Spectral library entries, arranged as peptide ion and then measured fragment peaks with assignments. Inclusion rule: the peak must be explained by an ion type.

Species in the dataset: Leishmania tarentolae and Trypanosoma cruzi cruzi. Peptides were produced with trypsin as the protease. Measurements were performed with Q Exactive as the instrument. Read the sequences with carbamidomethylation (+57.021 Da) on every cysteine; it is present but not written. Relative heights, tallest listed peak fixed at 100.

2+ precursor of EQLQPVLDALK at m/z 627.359
101.071/11 <imm. Q>
102.055/11 <a1+>
129.102/5 <y1-H2O+>
147.112/6 <y1+>
169.133/4 <int(PV-CO)>
197.128/5 <int(PV)>
240.097/43 <b2-H2O+>
241.081/8 <b2-NH3+>
242.149/22 <int(QL)>
258.108/33 <b2+>
260.194/2 <y2+>
300.154/5 <int(LDA)>
310.211/4 <int(PVL)>
325.187/14 <int(QPV)>
331.232/7 <y3+>
353.181/26 <b3-H2O+>
370.207/7 <int(QLQ)>
371.192/6 <b3+>
378.236/4 <y7++>
399.225/2 <int(VLDA)>
425.239/10 <int(PVLD)>
433.259/5 <y8-H2O++>
446.258/11 <y4+>
496.274/15 <int(PVLDA)>
559.345/14 <y5+>
609.357/7 <int(PVLDAL)>
658.414/4 <y6+>
755.464/100 <y7+>
865.501/5 <y8-H2O+>
866.496/21 <y8-NH3+>
883.520/8 <y8+>
996.603/15 <y9+>
Posterior probability: 0.99

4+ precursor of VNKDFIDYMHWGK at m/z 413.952
120.081/79 <imm. F>
129.102/91 <y1-H2O+>
130.086/22 <y1-NH3+>
136.076/100 <imm. Y>
147.113/22 <y1+>
159.092/16 <imm. W>
204.134/30 <y2+>
358.173/18 <int(NKD)>
390.213/60 <y3+>
432.171/10 <int(YMH)>
455.188/7 <int(MHW)>
457.244/9 <b4+>
505.238/14 <int(NKDF)>
509.264/10 <y4-H2O+>
527.272/50 <y4+>
547.194/12 <int(DYMH)>
604.306/13 <b5+>
658.309/30 <y5+>
821.376/14 <y6+>
936.400/22 <y7+>
1049.488/9 <y8+>
Posterior probability: 0.99

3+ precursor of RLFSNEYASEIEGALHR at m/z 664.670
141.066/4 <int(AS-H2O)>
158.092/2 <y1-NH3+>
159.077/3 <int(AS)>
175.119/25 <y1+>
189.088/5 <int(SE-CO)>
199.071/8 <int(SE-H2O)>
207.113/3 <int(FS-CO)>
213.136/2 <y3++>
215.139/9 <int(EI-CO)>
217.082/15 <int(SE)>
225.123/2 <int(EI-H2O)>
235.108/5 <int(FS)>
243.134/8 <int(EI)>
270.107/6 <int(ASE-H2O)>
270.193/3 <b2+>
277.163/5 <y5++>
288.119/3 <int(ASE)>
295.151/4 <y2-NH3+>
312.178/15 <y2+>
330.166/2 <int(SEI)>
332.679/6 <y6-H2O++>
341.685/2 <y6++>
365.681/2 <b6-NH3++>
374.194/7 <b6++>
379.211/3 <int(GALH)>
398.227/5 <y7++>
417.263/7 <b3+>
425.262/13 <y3+>
453.743/3 <y8-H2O++>
455.726/6 <b7++>
482.735/2 <b8-NH3++>
486.282/2 <b4-H2O+>
491.242/5 <b8++>
496.299/8 <y4+>
504.294/5 <b4+>
506.266/6 <y9++>
525.754/5 <b9-H2O++>
534.760/3 <b9++>
536.299/3 <y5-NH3+>
553.321/86 <y5+>
590.273/3 <b10-H2O++>
618.338/17 <b5+>
682.363/100 <y6+>
719.383/9 <a6+>
730.350/2 <b6-NH3+>
747.379/98 <b6+>
795.448/50 <y7+>
882.448/4 <a7+>
893.418/3 <b7-NH3+>
906.482/4 <y8-H2O+>
910.441/38 <b7+>
924.490/18 <y8+>
953.484/10 <a8+>
964.450/2 <b8-NH3+>
981.476/30 <b8+>
993.517/5 <y9-H2O+>
994.505/3 <y9-NH3+>
1011.523/39 <y9+>
1040.515/3 <a9+>
1050.504/15 <b9-H2O+>
1064.554/3 <y10-H2O+>
1068.514/15 <b9+>
1082.560/20 <y10+>
1169.554/7 <a10+>
1179.549/2 <b10-H2O+>
1197.555/49 <b10+>
1245.630/2 <y11+>
1310.642/4 <b11+>
1439.692/2 <b12+>
1680.830/2 <b15+>
Posterior probability: 0.99

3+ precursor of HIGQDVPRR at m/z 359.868
84.045/2 <imm. Q-NH3>
86.097/14 <imm. L/I>
88.040/2 <imm. D>
101.072/3 <imm. Q>
110.072/100 <imm. H>
112.087/6 <imm. R-NH3>
171.113/1 <int(IG)>
175.119/15 <y1+>
186.087/3 <int(GQ)>
206.128/3 <y3-NH3++>
214.640/2 <y3++>
223.156/40 <a2+>
244.093/1 <int(QD)>
251.151/17 <b2+>
254.162/2 <int(PR)>
264.175/11 <y4++>
301.116/4 <int(GQD)>
308.172/1 <b3+>
411.247/12 <y3-NH3+>
414.234/6 <y7++>
428.274/7 <y3+>
436.230/2 <b4+>
470.773/4 <y8++>
510.317/2 <y4-NH3+>
527.344/2 <y4+>
551.258/8 <b5+>
625.344/4 <y5-NH3+>
642.365/1 <y5+>
810.424/2 <y7-NH3+>
Posterior probability: 0.99